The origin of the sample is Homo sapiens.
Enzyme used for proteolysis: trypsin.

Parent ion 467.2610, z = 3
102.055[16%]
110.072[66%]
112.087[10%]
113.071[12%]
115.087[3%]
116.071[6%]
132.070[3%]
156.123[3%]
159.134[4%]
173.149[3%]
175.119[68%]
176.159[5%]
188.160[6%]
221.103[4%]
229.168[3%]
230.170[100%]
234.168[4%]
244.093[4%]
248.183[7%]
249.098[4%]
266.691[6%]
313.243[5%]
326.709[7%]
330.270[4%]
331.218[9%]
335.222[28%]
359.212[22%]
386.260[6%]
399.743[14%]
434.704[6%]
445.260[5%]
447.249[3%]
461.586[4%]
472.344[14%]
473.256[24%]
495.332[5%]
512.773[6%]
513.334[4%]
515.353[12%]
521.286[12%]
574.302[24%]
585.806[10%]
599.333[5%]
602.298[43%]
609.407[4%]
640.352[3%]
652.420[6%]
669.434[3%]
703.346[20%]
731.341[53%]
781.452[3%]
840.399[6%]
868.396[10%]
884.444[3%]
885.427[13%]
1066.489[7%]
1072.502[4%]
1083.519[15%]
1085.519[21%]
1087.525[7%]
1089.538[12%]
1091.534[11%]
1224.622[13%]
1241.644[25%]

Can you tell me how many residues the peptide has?
Peptide length = 7 residues.

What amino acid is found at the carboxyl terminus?
That is arginine (R).

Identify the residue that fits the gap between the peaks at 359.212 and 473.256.
Gap of 114.044 observed, consistent with residue mass 114.043 for asparagine (N).

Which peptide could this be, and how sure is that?
[TMT6plex]-ENEEHK[TMT6plex]R 98%

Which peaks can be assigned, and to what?
230.170 whole tag, 175.119 y1, 110.072 H immonium, 731.341 b4, 602.298 b3, 335.222 y3^2, 473.256 b2, 574.302 a3, 359.212 b1, 703.346 a4, 102.055 E immonium, 399.743 y4^2, 521.286 y6^2, 515.353 y2-NH3, 868.396 b5, 112.087 R-NH3 immonium, 331.218 a1, 326.709 y3-NH3^2, 266.691 y2^2, 512.773 y6-NH3^2, 434.704 b5^2, 445.260 a2, 461.586 p-NH3^3, 244.093 internal-NE, 781.452 y4-NH3, 669.434 y3

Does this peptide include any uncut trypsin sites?
Missed cleavages: 1; C-terminal to K6.

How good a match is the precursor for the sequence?
Referenced to the computed m/z of 467.2613, the error is -0.7 ppm.